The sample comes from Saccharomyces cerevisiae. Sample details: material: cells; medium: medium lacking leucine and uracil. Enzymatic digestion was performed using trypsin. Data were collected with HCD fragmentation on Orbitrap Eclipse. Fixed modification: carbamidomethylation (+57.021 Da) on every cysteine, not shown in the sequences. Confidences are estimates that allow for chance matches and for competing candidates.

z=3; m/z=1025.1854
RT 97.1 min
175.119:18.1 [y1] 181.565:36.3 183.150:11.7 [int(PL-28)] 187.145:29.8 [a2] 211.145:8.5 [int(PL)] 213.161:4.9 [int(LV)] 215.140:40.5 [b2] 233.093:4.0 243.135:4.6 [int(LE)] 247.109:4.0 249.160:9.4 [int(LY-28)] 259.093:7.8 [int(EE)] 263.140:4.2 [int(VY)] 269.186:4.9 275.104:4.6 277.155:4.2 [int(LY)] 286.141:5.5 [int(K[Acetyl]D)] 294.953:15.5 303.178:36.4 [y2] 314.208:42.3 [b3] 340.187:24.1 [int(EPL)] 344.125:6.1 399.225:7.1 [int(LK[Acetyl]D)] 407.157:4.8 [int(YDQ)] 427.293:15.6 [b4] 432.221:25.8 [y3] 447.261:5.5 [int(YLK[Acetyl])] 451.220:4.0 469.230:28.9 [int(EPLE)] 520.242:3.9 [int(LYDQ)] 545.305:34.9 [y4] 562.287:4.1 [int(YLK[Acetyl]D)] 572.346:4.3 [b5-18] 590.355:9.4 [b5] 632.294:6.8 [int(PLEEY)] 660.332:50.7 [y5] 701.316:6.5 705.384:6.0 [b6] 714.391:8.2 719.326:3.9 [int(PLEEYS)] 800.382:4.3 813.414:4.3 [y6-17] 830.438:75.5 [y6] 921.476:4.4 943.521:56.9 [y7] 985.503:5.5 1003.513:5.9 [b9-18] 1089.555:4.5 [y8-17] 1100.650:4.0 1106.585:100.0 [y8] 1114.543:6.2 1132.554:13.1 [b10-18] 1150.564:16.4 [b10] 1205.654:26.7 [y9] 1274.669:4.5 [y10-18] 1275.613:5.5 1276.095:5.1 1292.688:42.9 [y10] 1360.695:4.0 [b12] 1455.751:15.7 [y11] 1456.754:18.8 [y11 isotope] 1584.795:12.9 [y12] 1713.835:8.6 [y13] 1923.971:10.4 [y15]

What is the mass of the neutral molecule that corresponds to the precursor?
3072.534 Da; that is (m/z − 1.00728) times 3.

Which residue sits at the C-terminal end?
Arginine, R.

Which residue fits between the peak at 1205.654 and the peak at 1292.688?
The separation is 87.034, consistent with serine (S) at residue mass 87.032.

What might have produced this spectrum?
TLVLYDQSTEPLEEYSVYLK[Acetyl]DLEQR
Certainty: 0.99

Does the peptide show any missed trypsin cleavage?
No site was missed.

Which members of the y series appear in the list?
y1, y2, y3, y4, y5, y6, y7, y8, y9, y10, y11, y12, y13 and y15.

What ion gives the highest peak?
m/z 1106.585 is assigned as y8, that is, the last 8 residues (YLKDLEQR), charge 1+.